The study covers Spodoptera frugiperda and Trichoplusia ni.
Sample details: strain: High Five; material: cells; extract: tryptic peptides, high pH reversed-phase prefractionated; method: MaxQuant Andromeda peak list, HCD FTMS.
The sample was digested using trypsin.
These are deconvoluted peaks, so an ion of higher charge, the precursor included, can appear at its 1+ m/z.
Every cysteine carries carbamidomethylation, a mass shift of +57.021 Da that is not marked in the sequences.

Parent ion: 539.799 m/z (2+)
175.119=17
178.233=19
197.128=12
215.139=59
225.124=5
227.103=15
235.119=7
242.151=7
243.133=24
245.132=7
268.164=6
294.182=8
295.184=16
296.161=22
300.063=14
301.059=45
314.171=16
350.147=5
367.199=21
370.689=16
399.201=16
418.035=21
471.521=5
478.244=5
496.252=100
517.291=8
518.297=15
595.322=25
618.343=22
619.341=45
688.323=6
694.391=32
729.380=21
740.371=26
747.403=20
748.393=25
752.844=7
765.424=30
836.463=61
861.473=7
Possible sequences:
* ELAAVVPHDK | 0.99
Modified residues: none; Molecular formula: C48H79N13O15; Calculated mass: 1077.5819 Da; Matched intensity: 56%; Bonds covered: 6 of 9; Measured neutral mass: 1077.583 Da; Order taken from the database: E1-L2, H8-K10
Peak identities:
y4	496.252
y8	836.463
a2	215.139
y6	694.391
y7	765.424
y5	595.322
y7-NH3	748.393
b2	243.133
b3-H2O	296.161
b4-H2O	367.199
y3	399.201
b3	314.171
int. VP	197.128
int. AAV	242.151
int. PH	235.119
b2-H2O	225.124
int. PHD	350.147
y4-H2O	478.244